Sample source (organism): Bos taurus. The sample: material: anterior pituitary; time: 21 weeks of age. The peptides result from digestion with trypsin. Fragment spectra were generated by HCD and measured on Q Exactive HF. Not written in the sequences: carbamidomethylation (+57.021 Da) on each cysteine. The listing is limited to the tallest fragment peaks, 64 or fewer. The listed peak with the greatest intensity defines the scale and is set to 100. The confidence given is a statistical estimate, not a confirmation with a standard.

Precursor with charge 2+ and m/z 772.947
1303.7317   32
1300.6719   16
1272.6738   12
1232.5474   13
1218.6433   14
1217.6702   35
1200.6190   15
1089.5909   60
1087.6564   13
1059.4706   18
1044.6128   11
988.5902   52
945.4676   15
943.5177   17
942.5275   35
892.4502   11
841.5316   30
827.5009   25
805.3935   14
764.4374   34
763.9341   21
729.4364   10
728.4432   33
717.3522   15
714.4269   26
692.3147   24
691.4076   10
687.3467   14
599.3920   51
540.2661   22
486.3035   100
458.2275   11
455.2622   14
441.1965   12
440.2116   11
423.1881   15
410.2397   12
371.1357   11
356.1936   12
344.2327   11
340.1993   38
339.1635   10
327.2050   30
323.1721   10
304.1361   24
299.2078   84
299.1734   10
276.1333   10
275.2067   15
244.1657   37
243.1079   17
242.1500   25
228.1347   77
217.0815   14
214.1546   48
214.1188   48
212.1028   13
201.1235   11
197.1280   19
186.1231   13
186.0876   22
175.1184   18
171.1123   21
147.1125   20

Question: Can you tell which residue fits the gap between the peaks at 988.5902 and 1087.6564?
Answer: Here the gap is 99.0662, a match for valine (V) with its residue mass of 99.0684.

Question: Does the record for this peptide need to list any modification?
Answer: The answer is no.

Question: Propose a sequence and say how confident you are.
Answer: QLSEVFIQLPSRK
Confidence: 99%

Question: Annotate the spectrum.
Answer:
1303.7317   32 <y11>
1300.6719   16 <unassigned>
1272.6738   12 <unassigned>
1232.5474   13 <unassigned>
1218.6433   14 <unassigned>
1217.6702   35 <unassigned>
1200.6190   15 <unassigned>
1089.5909   60 <unassigned>
1087.6564   13 <y9>
1059.4706   18 <unassigned>
1044.6128   11 <unassigned>
988.5902   52 <y8>
945.4676   15 <unassigned>
943.5177   17 <unassigned>
942.5275   35 <unassigned>
892.4502   11 <unassigned>
841.5316   30 <y7>
827.5009   25 <unassigned>
805.3935   14 <unassigned>
764.4374   34 <p-NH3^2+>
763.9341   21 <p-H2O^2+>
729.4364   10 <unassigned>
728.4432   33 <y6>
717.3522   15 <unassigned>
714.4269   26 <unassigned>
692.3147   24 <unassigned>
691.4076   10 <unassigned>
687.3467   14 <b6-NH3>
599.3920   51 <unassigned>
540.2661   22 <b5-NH3>
486.3035   100 <unassigned>
458.2275   11 <b4>
455.2622   14 <unassigned>
441.1965   12 <b4-NH3>
440.2116   11 <b4-H2O>
423.1881   15 <unassigned>
410.2397   12 <unassigned>
371.1357   11 <unassigned>
356.1936   12 <unassigned>
344.2327   11 <unassigned>
340.1993   38 <unassigned>
339.1635   10 <unassigned>
327.2050   30 <unassigned>
323.1721   10 <unassigned>
304.1361   24 <unassigned>
299.2078   84 <unassigned>
299.1734   10 <unassigned>
276.1333   10 <unassigned>
275.2067   15 <unassigned>
244.1657   37 <unassigned>
243.1079   17 <unassigned>
242.1500   25 <b2>
228.1347   77 <unassigned>
217.0815   14 <unassigned>
214.1546   48 <a2>
214.1188   48 <unassigned>
212.1028   13 <unassigned>
201.1235   11 <unassigned>
197.1280   19 <unassigned>
186.1231   13 <unassigned>
186.0876   22 <unassigned>
175.1184   18 <unassigned>
171.1123   21 <unassigned>
147.1125   20 <y1>

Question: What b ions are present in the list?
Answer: b2 and b4.

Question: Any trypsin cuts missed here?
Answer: The missed-cleavage count is 1, with no cut after R12.

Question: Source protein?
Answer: SWI/SNF-related matrix-associated actin-dependent regulator of chromatin subfamily A member 4 (SMARCA4, A7Z019), residues 1439 to 1451 (other genes whose proteins hold it: 1).

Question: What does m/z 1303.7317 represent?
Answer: Peak at m/z 1303.7317, assigned y11: the last 11 residues (SEVFIQLPSRK), charge 1+.